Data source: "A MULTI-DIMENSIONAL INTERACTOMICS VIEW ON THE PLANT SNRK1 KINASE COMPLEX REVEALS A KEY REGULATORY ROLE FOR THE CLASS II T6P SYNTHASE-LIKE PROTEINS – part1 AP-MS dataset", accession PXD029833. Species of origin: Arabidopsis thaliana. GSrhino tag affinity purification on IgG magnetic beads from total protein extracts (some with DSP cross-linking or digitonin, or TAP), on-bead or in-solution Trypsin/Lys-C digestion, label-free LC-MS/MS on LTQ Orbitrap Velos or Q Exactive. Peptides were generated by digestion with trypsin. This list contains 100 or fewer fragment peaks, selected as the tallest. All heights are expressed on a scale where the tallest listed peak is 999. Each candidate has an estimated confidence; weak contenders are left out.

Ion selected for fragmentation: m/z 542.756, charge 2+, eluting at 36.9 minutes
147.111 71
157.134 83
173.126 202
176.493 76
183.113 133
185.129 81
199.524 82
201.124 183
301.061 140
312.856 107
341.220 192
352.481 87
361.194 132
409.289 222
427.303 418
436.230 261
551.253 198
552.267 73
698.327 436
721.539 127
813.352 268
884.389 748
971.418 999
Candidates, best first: {"ISADFDNFR": "99%"}
PTMs: none; Molecular formula: C48H69N13O16; Calculated monoisotopic mass: 1083.4985 Da; Bonds covered: 6 of 8; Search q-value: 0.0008; Precursor neutral mass: 1083.497 Da; Stretches of unproven order: N7-R9
Fragment ions: 173.126 -> a2, 183.113 -> b2-18, 201.124 -> b2, 436.230 -> y3, 551.253 -> y4, 698.327 -> y5, 813.352 -> y6, 884.389 -> y7, 971.418 -> y8